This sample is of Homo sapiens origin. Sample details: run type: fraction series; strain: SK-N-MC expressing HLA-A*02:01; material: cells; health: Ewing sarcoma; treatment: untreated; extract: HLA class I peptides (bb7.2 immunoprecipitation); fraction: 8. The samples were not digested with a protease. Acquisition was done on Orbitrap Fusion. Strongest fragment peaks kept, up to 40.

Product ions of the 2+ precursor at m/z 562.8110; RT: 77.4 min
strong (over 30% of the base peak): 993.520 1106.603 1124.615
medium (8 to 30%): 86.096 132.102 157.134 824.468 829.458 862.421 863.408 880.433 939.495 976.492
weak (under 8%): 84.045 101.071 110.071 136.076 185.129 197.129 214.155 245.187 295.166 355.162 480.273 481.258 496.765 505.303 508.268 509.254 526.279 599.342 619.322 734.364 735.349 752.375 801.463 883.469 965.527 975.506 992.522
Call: QLFHPEQLI, moderate; alternatively QIFHPEQLI, very weak
The sequence fits with Ile and with Leu.
Measured neutral mass: 1123.607 Da
Assigned peaks (first sequence): 132.102 y1; 245.187 y2; 599.342 y5; 883.469 y7; 526.279 b4; 752.375 b6; 880.433 b7; 993.520 b8; 508.268 b4-18; 509.254 b4-17; 734.364 b6-18; 735.349 b6-17; 862.421 b7-18; 863.408 b7-17; 975.506 b8-18; 976.492 b8-17; 101.071 a1; 214.155 a2; 965.527 a8; 1124.615 prec; 355.162 internal PEQ; 84.045 imm E-18; 86.096 imm L/I; 110.071 imm H